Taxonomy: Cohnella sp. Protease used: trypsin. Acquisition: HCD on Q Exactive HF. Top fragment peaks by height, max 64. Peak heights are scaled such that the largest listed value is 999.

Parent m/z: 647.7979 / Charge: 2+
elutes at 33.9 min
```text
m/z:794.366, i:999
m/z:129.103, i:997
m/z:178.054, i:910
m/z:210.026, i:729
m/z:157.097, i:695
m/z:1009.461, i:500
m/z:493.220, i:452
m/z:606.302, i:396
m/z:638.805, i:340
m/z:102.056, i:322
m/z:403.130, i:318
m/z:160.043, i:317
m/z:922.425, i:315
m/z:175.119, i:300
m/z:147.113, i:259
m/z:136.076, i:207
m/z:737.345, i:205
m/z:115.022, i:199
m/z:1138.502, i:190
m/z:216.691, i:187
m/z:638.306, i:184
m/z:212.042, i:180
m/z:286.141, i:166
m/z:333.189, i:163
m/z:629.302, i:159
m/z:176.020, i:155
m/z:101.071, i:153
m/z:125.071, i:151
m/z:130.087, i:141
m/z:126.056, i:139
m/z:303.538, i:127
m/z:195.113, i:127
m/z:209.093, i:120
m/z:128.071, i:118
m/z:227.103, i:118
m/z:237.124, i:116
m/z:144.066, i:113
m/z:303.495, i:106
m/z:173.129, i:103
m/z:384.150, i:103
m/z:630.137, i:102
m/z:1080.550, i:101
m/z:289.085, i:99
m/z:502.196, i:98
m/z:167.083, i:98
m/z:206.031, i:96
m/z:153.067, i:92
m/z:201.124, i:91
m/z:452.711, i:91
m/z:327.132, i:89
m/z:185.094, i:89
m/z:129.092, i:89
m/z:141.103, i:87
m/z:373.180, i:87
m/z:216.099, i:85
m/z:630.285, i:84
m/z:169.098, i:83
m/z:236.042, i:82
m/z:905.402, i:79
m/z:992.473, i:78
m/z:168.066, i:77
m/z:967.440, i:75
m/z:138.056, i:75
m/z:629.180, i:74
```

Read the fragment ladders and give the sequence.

With m/z 647.7979 and charge 2+, the precursor has a neutral mass of 1293.581 Da.

Reading from the C-terminal end, the y series starts at water plus a proton (19.018):
y1 175.119: +156.101 = R
y3 333.189: +158.070 = perhaps A + S, or G + T (order unknown)
y4 493.220: +160.031 = C(+57.02)
y5 606.302: +113.082 = L/I
y6 737.345: +131.043 = M
y7 794.366: +57.021 = G
y8 922.425: +128.059 = Q
y9 1009.461: +87.036 = S
y10 1138.502: +129.041 = E
Gap between the last y ion and the whole peptide (MH+): 156.09 = perhaps R, or G + V (order unknown)

In the b series, reading runs from the N-terminus and begins at a proton (1.007):
b ion 157.097: +156.090 = perhaps R, or G + V (order unknown)
b ion 286.141: +129.044 = E

What the steps support is <156.090>ESQGMLC[Carbamidomethyl]<158.070>R; they leave the rest open. Mass does not tell L from I, so L stands for either.

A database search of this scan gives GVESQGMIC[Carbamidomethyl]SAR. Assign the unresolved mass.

156.090: GV, 156.090 by calculation
158.070: SA, 158.069 by calculation
Peptide mass: 1293.581 Da (calculated).

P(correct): 99%
Fragment matches:
175.119,y1 +R
333.189,y3 +SA
493.220,y4 +C[Carbamidomethyl]
606.302,y5 +I
737.345,y6 +M
794.366,y7 +G
922.425,y8 +Q
1009.461,y9 +S
1138.502,y10 +E
157.097,b2 +GV
286.141,b3 +E
905.402,y8-NH3
452.711,y8-H2O 2+
129.103,a2
216.099,internal-SQ
101.071,immonium Q
102.056,immonium E